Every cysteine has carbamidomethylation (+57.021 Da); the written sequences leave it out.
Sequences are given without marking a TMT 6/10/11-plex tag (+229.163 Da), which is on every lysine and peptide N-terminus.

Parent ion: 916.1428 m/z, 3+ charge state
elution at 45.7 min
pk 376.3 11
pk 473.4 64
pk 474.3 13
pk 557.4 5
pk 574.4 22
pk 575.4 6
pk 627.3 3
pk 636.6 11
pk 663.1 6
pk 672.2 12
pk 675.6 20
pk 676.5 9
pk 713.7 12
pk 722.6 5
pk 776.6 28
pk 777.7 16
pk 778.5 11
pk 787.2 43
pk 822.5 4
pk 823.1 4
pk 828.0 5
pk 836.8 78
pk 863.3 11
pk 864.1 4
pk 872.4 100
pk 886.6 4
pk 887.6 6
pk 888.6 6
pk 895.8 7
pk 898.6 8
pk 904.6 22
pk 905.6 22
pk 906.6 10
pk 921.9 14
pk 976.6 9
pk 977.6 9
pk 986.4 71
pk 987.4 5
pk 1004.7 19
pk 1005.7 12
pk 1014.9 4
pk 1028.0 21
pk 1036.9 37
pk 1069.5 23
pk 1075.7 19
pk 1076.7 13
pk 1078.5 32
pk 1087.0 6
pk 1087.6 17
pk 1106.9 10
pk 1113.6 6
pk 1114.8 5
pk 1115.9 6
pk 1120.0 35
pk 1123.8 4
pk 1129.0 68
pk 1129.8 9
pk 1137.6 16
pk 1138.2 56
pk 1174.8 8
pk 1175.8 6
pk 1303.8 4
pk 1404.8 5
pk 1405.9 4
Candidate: NASMNTQHGTATEVAVETTTPK
Confidence in the match: 99%
Share of listed intensity explained: 63%
From protein: Tyrosine-protein kinase BAZ1B (BAZ1B, Q9UIG0)
Position in protein: 964-985
Species: Homo sapiens
Explained peaks:
376.3 y(1)
473.4 y(2)
574.4 y(3)
675.6 y(4)
776.6 y(5)
905.6 y(6)
1004.7 y(7)
1075.7 y(8)
1174.8 y(9)
1303.8 y(10)
1404.8 y(11)
976.6 b(7)
1113.6 b(8)
636.6 b(10)^2
672.2 b(11)^2
722.6 b(12)^2
787.2 b(13)^2
836.8 b(14)^2
872.4 b(15)^2
921.9 b(16)^2
986.4 b(17)^2
1036.9 b(18)^2
1087.0 b(19)^2
1137.6 b(20)^2
887.6 y(6)-18
888.6 y(6)-17
575.4 y(3) 13C
676.5 y(4) 13C
777.7 y(5) 13C
906.6 y(6) 13C
1005.7 y(7) 13C
1076.7 y(8) 13C
1114.8 b(8) 13C
1175.8 y(9) 13C
1405.9 y(11) 13C

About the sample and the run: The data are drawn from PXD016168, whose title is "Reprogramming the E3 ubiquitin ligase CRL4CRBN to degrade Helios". Species: Homo sapiens. Sample details: run type: fraction series; strain: Jurkat; material: cells; health: T-cell acute lymphoblastic leukemia cell line; time: 4 hours; tmt channels: vehicle (DMSO) x3, ALV1 1 µM, ALV2 1 µM; fraction: 17. Proteins were proteolysed with trypsin. The spectra come from Orbitrap Fusion Lumos, and fragmentation was by CID. The fragment scans are low resolution (about ±0.5 m/z).